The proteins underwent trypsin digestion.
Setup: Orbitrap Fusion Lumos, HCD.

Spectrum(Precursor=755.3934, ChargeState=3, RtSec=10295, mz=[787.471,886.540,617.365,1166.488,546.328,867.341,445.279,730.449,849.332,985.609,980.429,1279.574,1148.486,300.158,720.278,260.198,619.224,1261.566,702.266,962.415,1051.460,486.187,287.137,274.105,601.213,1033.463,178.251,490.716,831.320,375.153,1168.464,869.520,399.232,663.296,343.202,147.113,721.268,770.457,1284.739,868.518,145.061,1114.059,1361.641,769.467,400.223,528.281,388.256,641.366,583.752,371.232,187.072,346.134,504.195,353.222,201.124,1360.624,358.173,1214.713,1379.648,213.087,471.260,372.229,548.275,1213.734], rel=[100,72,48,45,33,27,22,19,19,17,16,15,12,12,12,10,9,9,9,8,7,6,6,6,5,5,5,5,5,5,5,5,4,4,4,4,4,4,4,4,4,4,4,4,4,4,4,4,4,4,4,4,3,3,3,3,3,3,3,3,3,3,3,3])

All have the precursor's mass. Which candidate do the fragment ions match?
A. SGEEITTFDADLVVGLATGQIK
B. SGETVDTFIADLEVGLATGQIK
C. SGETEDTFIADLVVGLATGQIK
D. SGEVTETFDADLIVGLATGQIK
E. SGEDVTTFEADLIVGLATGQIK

C
Matching b and y ions: 18 for A, 12 for B, 22 for C, 11 for D and 11 for E.

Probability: 0.99
Ions assigned: b2 145.061; y1 147.113; int. GE 187.072; y2 260.198; b3 274.105; int. TGQ 287.137; int. IAD 300.158; int. GLAT 343.202; int. ATGQ 358.173; y3-NH3 371.232; b4 375.153; y3 388.256; int. TGQI 400.223; y4 445.279; b5-H2O 486.187; b5 504.195; y5 546.328; b6-H2O 601.213; y6 617.365; b6 619.224; b7-H2O 702.266; b7 720.278; y7 730.449; y8-H2O 769.467; y8 787.471; b8-H2O 849.332; b8 867.341; y9-NH3 869.520; y9 886.540; b9-H2O 962.415; b9 980.429; y10 985.609; b10-H2O 1033.463; b10 1051.460; b11-H2O 1148.486; b11 1166.488; y12 1213.734; b12-H2O 1261.566; b12 1279.574; b13-H2O 1360.624